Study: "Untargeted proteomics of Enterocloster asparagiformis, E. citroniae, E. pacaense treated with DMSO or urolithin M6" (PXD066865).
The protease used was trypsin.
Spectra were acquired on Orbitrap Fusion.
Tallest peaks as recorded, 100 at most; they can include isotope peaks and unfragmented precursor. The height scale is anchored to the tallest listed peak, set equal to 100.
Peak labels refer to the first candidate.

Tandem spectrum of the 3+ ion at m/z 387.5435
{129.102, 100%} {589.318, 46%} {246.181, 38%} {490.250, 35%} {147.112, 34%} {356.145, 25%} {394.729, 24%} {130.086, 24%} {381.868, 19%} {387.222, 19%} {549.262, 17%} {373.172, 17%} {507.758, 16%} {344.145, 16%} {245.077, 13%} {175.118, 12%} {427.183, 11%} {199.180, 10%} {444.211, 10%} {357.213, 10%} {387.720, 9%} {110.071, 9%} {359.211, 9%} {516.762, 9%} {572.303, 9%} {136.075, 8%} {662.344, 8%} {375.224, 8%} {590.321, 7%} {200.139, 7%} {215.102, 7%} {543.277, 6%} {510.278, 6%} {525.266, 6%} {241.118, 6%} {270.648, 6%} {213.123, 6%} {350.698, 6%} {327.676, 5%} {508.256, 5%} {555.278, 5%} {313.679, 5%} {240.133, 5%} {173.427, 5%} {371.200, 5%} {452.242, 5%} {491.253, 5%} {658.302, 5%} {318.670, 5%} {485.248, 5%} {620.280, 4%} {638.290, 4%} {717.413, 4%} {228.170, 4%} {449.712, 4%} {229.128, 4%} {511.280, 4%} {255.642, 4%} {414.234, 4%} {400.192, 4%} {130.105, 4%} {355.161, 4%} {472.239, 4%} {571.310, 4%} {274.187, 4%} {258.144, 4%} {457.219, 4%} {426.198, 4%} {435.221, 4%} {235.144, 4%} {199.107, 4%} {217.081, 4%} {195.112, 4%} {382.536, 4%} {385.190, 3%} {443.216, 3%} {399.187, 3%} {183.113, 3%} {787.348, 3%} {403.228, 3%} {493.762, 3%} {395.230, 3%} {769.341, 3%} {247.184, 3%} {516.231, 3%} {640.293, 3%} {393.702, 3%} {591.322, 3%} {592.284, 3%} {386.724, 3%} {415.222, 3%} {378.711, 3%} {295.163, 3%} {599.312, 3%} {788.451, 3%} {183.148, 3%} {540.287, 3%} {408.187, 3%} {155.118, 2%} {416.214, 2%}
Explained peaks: 147.112 (y1), 246.181 (y2), 375.224 (y3), 490.250 (y4), 589.318 (y5), 295.163 (y5++), 717.413 (y6), 359.211 (y6++), 788.451 (y7), 394.729 (y7++), 452.242 (y8++), 516.762 (y9++), 258.144 (b2), 373.172 (b3), 444.211 (b4), 572.303 (b5), 393.702 (b7++), 507.758 (b9++), 129.102 (y1-H2O), 130.086 (y1-NH3), 228.170 (y2-H2O), 357.213 (y3-H2O), 472.239 (y4-H2O), 571.310 (y5-H2O), 350.698 (y6-NH3++), 240.133 (b2-H2O), 241.118 (b2-NH3), 355.161 (b3-H2O), 356.145 (b3-NH3), 426.198 (b4-H2O), 427.183 (b4-NH3), 555.278 (b5-NH3), 327.676 (b6-NH3++), 385.190 (b7-NH3++), 449.712 (b8-NH3++), 416.214 (a4), 381.868 (precursor-NH3+++), 200.139 (internal AK), 215.102 (internal VD), 217.081 (internal ED-CO), 245.077 (internal ED), 344.145 (internal VDE), 414.234 (internal DAKV), 443.216 (internal VDEV), 130.105 (y1-H2O M+1), 247.184 (y2 M+1), 395.230 (y7++ M+1), 491.253 (y4 M+1), 508.256 (b9++ M+1), 590.321 (y5 M+1), 591.322 (y5 M+2)
Assignment: KEDAKVDEVK
Est. probability: 99%
Next best: none
Modifications: none
Molecular formula: C49H85N13O19
Error: +0.2 ppm
Share of listed intensity explained: 71%
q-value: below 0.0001
Protein match: Translation initiation factor IF-2 (infB, A0ABV2G4P3)
Precursor neutral mass: 1159.609 Da
Order not shown by the fragments: none